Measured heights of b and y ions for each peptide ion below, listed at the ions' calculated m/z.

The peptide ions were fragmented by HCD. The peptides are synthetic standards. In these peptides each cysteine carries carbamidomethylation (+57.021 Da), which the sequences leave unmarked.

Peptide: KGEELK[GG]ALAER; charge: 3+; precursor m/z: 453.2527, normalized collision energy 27
[175.119,130][y1] [186.124,10][b2] [244.645,40][y4^2+] [280.164,10][y5^2+] [304.162,90][y2] [315.166,30][b3]
[375.199,609][y3] [400.219,130][b6^2+] [401.233,120][y6^2+] [435.738,50][b7^2+] [444.209,90][b4] [457.775,40][y7^2+]
[488.283,709][y4] [492.280,30][b8^2+] [557.293,310][b5] [559.320,999][y5] [586.817,20][y9^2+] [615.328,20][y10^2+]
[799.431,70][b6] [801.458,40][y6] [870.468,60][b7]

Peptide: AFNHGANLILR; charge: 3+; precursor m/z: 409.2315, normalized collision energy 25
[175.119,190][y1] [201.147,60][y3^2+] [219.113,60][b2] [257.689,50][y4^2+] [288.203,999][y2] [356.662,80][b7^2+]
[401.287,969][y3] [413.204,70][b8^2+] [447.269,130][y8^2+] [470.215,10][b4] [504.291,330][y9^2+] [514.371,250][y4]
[527.236,50][b5] [577.825,280][y10^2+] [598.273,150][b6] [628.414,130][y5] [699.451,10][y6] [712.316,519][b7]
[756.473,190][y7] [825.400,230][b8] [893.532,10][y8]

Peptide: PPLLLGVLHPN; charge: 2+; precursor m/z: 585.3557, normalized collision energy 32
[133.061,20][y1] [195.113,20][b2] [230.114,999][y2] [308.197,80][b3] [367.172,60][y3] [421.281,120][b4]
[470.803,110][b9^2+] [480.257,20][y4] [534.365,80][b5] [536.829,120][y10^2+] [579.325,20][y5] [591.386,40][b6]
[636.346,120][y6] [690.455,150][b7] [749.430,90][y7] [803.539,270][b8] [862.515,100][y8] [940.598,340][b9]
[975.599,50][y9] [1072.651,70][y10]

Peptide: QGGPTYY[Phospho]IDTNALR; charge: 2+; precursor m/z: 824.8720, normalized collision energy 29
[175.119,180][y1] [186.087,40][b2] [243.109,40][b3] [288.203,40][y2] [359.240,100][y3] [473.283,120][y4]
[574.331,310][y5] [604.273,40][b6] [604.771,150][y9^2+] [655.295,40][y10^2+] [689.358,440][y6] [703.821,470][y11^2+]
[732.332,210][y12^2+] [802.442,490][y7] [1045.471,999][y8] [1208.535,609][y9] [1309.582,120][y10] [1406.635,130][y11]